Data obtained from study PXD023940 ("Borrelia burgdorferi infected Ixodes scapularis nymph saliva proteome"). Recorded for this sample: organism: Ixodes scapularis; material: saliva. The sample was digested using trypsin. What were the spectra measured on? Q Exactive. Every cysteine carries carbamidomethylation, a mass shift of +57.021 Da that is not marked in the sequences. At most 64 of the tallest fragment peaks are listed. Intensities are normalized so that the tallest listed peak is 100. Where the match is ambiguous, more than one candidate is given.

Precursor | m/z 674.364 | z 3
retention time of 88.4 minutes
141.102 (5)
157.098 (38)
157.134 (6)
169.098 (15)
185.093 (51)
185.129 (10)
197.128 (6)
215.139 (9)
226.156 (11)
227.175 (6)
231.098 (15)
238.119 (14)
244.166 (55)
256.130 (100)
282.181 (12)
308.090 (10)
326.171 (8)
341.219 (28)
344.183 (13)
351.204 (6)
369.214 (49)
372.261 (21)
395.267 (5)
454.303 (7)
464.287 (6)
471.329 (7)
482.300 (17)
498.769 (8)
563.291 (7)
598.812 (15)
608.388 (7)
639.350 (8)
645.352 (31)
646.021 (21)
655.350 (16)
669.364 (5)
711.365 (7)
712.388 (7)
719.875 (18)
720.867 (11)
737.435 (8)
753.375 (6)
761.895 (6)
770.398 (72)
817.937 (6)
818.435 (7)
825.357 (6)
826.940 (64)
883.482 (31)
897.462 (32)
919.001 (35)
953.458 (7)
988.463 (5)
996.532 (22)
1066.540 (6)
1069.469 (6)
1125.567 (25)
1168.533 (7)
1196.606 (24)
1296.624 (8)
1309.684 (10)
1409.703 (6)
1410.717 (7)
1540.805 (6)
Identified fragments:
244.166 → y2+
372.261 → y3+
471.329 → y4+
608.388 → y5+
737.435 → y6+
897.462 → y7+
996.532 → y8+
498.769 → y8++
1125.567 → y9+
563.291 → y9++
1196.606 → y10+
598.812 → y10++
655.350 → y11++
719.875 → y12++
770.398 → y13++
826.940 → y14++
883.482 → y15++
919.001 → y16++
645.352 → y17+++
185.093 → b2+
256.130 → b3+
369.214 → b4+
482.300 → b5+
712.388 → b7+
226.156 → y2-H2O+
454.303 → y4-NH3+
711.365 → y12-NH3++
817.937 → y14-H2O++
238.119 → b3-H2O+
351.204 → b4-H2O+
464.287 → b5-H2O+
157.098 → a2+
341.219 → a4+
141.102 → int PA-CO
157.134 → int AL-CO
169.098 → int PA
185.129 → int AL
197.128 → int LT-H2O
215.139 → int LT
227.175 → int LL
231.098 → int TE
282.181 → int PAL
326.171 → int LTE-H2O
344.183 → int LTE
395.267 → int PALL
818.435 → y14-H2O++ isotope
Top candidate: SPALLTELAEVCEHVKPK (0.99)
PTMs: only the fixed ones
Theoretical neutral mass: 2020.0663 Da
Explained intensity: 87%
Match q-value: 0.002
Peptide ends: one end was not made by the enzyme